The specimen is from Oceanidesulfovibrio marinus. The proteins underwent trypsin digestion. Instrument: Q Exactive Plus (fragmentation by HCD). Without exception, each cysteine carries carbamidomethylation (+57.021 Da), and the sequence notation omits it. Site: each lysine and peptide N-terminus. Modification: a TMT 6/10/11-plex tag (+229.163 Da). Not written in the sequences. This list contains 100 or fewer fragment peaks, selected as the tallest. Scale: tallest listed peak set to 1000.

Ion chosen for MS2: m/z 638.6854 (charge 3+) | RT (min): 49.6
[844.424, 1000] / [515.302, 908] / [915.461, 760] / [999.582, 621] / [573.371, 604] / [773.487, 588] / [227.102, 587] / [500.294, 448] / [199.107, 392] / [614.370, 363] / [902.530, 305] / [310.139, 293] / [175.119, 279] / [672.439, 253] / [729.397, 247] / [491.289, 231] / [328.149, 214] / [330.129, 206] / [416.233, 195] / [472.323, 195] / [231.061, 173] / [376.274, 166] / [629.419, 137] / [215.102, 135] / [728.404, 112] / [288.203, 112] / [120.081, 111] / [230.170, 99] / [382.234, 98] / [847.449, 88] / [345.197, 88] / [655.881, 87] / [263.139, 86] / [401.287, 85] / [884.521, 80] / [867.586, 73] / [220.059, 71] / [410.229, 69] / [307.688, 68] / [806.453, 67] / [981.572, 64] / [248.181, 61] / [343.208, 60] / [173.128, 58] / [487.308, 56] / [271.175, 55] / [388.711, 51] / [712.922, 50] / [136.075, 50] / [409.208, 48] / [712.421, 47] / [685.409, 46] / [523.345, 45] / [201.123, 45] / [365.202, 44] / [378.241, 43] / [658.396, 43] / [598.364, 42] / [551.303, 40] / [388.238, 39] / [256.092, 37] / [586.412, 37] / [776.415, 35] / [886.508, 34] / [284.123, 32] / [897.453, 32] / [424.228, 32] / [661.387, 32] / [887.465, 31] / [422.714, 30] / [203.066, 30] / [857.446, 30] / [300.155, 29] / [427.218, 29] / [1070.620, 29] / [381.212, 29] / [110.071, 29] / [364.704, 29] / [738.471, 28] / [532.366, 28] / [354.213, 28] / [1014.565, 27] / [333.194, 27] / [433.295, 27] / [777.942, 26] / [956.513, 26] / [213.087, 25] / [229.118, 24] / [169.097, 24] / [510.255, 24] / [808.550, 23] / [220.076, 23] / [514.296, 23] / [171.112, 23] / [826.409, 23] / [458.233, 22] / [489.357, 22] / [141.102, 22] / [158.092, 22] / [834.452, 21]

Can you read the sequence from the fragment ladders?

Precursor neutral mass is 1913.034 Da (m/z 638.6854, charge state 3+).

y ions read from the C-terminal end; the starting point is water plus a proton (19.018):
y1 175.119: +156.101 = R
y2 288.203: +113.084 = L/I
y3 401.287: +113.084 = L/I
y4 472.323: +71.036 = A
y5 573.371: +101.048 = T
y6 672.439: +99.068 = V
y7 773.487: +101.048 = T
y8 902.530: +129.043 = E
y9 999.582: +97.052 = P
y10 1070.620: +71.038 = A
Beyond the last y ion, up to the whole peptide (MH+): 843.42 = an unresolved gap

Series: b; read from: N-terminus; start: a proton (1.007):
b1 345.197: +344.190 = D with the terminal +229.16
b2 416.233: +71.036 = A
b3 515.302: +99.069 = V
b4 614.370: +99.068 = V
b5 729.397: +115.027 = D
b6 844.424: +115.027 = D
b7 915.461: +71.037 = A

Matched to DAVVDDAPETVTALLR, 1913.031 Da calc. Caveat: nothing in these steps tells L from I.

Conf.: 99%
Assignments:
b_6+: 844.424
b_3+: 515.302
b_7+: 915.461
y_9+: 999.582
y_5+: 573.371
y_7+: 773.487
internal PE: 227.102
y_9++: 500.294
internal PE-CO: 199.107
b_4+: 614.370
y_8+: 902.530
internal PET-H2O: 310.139
y_1+: 175.119
y_6+: 672.439
b_5+: 729.397
y_9-H2O++: 491.289
internal PET: 328.149
internal VDD: 330.129
b_2+: 416.233
y_4+: 472.323
internal DD: 231.061
internal VD: 215.102
y_2+: 288.203
intact tag: 230.170
b_1+: 345.197
y_3+: 401.287
y_8-H2O+: 884.521
y_9-H2O+: 981.572
internal TV-CO: 173.128
a_3+: 487.308
y_2-NH3+: 271.175
internal TV: 201.123
y_7-H2O++: 378.241
a_2+: 388.238
y_15-H2O++: 776.415
internal DAP: 284.123
b_7-H2O+: 897.453
a_7+: 887.465
internal DD-CO: 203.066
internal PETV: 427.218
y_10+: 1070.620
internal AP: 169.097
internal AV: 171.112
b_6-H2O+: 826.409
internal AP-CO: 141.102
y_1-NH3+: 158.092